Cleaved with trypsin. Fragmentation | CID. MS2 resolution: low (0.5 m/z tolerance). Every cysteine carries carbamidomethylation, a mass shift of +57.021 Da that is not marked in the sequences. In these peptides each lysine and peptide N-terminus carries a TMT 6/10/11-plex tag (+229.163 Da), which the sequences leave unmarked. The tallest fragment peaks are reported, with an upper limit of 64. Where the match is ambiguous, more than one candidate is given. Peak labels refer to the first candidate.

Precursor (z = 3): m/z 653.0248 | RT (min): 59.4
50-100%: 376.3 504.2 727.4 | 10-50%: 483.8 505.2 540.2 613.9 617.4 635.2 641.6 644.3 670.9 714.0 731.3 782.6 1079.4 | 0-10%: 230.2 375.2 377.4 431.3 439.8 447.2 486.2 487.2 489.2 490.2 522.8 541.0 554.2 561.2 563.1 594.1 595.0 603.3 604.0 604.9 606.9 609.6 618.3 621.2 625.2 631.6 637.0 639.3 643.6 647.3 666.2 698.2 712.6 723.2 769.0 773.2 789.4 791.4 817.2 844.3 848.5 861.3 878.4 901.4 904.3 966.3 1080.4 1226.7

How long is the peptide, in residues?
Residues: 12.

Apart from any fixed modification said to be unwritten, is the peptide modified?
No, there is none to report.

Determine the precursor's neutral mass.
Computed: 1956.053 Da. Method: (m/z − 1.00728) × 3.

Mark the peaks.
y1: 376.3
y1 M+1: 377.4
y5++: 439.8
b6++: 483.8
y2: 504.2
y2 M+1: 505.2
b7++: 540.2
b8++: 613.9
y3: 617.4
y3 M+1: 618.3
b9++: 670.9
b4: 723.2
b10++: 727.4
y4: 731.3
b11++: 791.4
y5: 878.4
b6: 966.3
b7: 1079.4
b7 M+1: 1080.4
b8: 1226.7

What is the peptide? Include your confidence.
{"AMYQNELFNLQK": 0.99}

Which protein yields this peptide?
Ras GTPase-activating-like protein IQGAP2 (IQGAP2, Q13576), residues 342 to 353.